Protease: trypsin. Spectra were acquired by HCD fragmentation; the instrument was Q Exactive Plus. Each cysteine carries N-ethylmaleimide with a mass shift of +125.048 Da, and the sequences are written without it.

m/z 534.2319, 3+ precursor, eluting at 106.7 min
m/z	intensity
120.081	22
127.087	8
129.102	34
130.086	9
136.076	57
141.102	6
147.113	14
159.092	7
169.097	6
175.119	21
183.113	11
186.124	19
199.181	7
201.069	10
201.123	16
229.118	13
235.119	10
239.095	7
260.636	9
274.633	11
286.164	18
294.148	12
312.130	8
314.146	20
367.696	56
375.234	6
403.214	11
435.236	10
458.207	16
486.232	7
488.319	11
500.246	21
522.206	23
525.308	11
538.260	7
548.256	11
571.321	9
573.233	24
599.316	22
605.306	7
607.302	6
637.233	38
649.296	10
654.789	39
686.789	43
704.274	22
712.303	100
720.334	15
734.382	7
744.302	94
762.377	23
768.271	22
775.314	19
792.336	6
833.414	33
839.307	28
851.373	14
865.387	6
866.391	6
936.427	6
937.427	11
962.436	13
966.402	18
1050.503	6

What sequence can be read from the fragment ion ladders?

Neutral precursor mass: 1599.674 Da, from m/z 534.2319 at charge 3+.

The y-ion series, read from the C-terminus, with a start of 19.018 (water plus a proton):
y1 147.113: +128.095 = K
y2 294.148: +147.035 = M(+15.99)
y3 522.206: +228.058 = C(+125.05)
y4 637.233: +115.027 = D
y5 768.271: +131.038 = M
y6 839.307: +71.036 = A
Beyond the last y ion, up to the whole peptide (MH+): 761.37 = a gap, not read here

b series, N-terminal end first, starting from the mass of a proton (1.007):
b2 229.118: +228.111 = a gap that may be D + L/I, or E + V, or M + P (this step gives no order)
b4 500.246: +271.128 = a gap that may be D + R (this step gives no order)
b5 599.316: +99.070 = V
b6 762.377: +163.061 = Y
b7 833.414: +71.037 = A

So far the sequence reads (228.111 Da)(271.128 Da)VYAMDCM(ox)K, with masses in place of the unread parts.

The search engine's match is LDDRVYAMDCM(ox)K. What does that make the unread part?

- LD: calculated 228.111, observed 228.111
- DR: calculated 271.128, observed 271.128
Whole peptide: calculated 1599.673 Da, measured 1599.674.

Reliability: 99%
Explained peaks: 129.102: y1-H2O | 130.086: y1-NH3 | 136.076: immonium Y | 147.113: y1 | 201.123: a2 | 229.118: b2 | 294.148: y2 | 458.207: y3-CH4SO | 486.232: internal-DDRV | 500.246: b4 | 522.206: y3 | 571.321: a5 | 573.233: y4-CH4SO | 599.316: b5 | 637.233: y4 | 654.789: y10-CH4SO++ | 686.789: y10++ | 704.274: y5-CH4SO | 712.303: y11-CH4SO++ | 734.382: a6 | 744.302: y11++ | 762.377: b6 | 768.271: y5 | 775.314: y6-CH4SO | 833.414: b7 | 839.307: y6